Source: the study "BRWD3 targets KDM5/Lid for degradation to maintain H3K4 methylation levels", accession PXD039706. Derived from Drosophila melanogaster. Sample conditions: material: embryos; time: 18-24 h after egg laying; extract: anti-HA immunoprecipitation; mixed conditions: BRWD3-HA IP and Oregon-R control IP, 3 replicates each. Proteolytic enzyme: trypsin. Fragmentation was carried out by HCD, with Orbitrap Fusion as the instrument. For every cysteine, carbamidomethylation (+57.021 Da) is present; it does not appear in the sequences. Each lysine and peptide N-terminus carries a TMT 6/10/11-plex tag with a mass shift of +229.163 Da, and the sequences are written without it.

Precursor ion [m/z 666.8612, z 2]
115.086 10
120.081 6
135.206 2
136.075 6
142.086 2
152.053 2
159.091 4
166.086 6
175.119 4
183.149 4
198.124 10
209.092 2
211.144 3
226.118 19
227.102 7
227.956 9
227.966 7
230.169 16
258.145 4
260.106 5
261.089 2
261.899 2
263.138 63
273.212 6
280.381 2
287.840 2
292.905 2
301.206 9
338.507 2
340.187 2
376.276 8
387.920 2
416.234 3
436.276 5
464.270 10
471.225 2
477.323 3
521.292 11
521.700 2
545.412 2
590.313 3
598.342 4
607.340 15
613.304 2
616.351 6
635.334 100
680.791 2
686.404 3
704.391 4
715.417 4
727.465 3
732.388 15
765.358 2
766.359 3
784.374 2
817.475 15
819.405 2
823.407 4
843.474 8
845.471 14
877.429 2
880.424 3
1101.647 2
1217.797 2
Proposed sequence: AYGNPLPQPF, probability 99%
Mods: only the fixed ones; Molecular formula: C61[13C]4H94N13[15N]O16; Theoretical neutral mass: 1331.7077 Da; Precursor error: +0.1 ppm; Matched intensity: 70%; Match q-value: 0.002; From protein: Apolipophorins (apolpp, Q9V496); Species: Drosophila melanogaster; Stretches of unproven order: P7-Q8
Marked peaks: {"b4": 635.334, "y2": 263.138, "int PQ": 226.118, "intact tag": 230.169, "b5": 732.388, "a6": 817.475, "a4": 607.340, "b6": 845.471, "b3": 521.292, "b2": 464.270, "int PQ-CO": 198.124, "b1": 301.206, "immonium F": 120.081, "a1": 273.212, "immonium Y": 136.075, "y1": 166.086, "a2": 436.276, "int PL-CO": 183.149, "a5": 704.391, "int PL": 211.144, "y4-NH3": 471.225}